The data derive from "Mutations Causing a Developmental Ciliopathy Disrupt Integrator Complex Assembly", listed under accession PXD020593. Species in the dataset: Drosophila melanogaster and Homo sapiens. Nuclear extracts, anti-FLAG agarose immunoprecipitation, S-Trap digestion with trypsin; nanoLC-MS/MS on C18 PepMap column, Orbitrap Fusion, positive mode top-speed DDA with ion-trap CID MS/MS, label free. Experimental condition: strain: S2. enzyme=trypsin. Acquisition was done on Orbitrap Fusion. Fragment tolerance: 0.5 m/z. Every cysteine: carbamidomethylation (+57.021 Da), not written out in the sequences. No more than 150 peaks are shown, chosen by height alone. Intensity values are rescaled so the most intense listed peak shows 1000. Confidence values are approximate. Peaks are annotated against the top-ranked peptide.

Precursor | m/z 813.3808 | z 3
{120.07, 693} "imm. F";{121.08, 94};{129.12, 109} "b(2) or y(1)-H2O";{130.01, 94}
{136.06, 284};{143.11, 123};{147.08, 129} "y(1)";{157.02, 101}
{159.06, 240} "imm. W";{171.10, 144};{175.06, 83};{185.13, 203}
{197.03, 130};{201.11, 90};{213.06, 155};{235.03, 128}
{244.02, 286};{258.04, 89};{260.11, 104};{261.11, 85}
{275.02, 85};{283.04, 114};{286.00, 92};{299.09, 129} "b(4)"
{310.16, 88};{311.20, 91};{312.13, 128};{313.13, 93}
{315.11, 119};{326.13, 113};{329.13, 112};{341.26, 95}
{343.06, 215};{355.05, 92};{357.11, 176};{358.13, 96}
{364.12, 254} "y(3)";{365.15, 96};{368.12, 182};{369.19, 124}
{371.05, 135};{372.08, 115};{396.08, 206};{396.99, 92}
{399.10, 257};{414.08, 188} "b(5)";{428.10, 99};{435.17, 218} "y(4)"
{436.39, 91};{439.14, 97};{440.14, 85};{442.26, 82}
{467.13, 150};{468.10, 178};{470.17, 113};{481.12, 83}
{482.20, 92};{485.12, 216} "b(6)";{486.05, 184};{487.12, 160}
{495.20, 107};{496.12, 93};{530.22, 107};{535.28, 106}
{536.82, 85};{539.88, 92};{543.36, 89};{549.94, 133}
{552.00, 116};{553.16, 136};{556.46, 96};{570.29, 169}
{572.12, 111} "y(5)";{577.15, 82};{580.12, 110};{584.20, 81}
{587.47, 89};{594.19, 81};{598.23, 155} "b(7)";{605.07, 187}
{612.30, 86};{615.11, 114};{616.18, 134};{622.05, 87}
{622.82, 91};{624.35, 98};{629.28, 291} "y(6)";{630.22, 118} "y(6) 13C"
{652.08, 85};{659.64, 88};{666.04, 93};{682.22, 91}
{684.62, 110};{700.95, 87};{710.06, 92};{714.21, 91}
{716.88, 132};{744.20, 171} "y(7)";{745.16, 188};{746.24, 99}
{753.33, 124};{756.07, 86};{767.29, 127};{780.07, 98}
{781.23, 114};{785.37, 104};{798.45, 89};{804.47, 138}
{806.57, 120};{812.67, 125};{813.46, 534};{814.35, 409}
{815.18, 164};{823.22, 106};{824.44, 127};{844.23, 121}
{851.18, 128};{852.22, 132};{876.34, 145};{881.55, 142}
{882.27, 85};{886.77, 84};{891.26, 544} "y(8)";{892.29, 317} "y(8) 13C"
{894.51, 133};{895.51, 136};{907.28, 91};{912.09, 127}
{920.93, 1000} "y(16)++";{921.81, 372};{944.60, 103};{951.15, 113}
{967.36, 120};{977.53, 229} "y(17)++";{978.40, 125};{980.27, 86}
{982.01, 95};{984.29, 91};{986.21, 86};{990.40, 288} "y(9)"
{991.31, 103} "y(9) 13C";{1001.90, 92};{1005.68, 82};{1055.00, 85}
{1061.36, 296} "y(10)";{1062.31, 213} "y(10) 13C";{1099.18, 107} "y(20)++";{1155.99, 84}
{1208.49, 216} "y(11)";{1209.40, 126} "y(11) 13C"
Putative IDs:
1) AGLGDALPDWSFFAVFDGHAGCK - almost certain, 99%
Mods: only the fixed ones; Elemental formula: C112H156N28O32S; Calculated monoisotopic mass: 2437.1161 Da; Explained intensity: 29%; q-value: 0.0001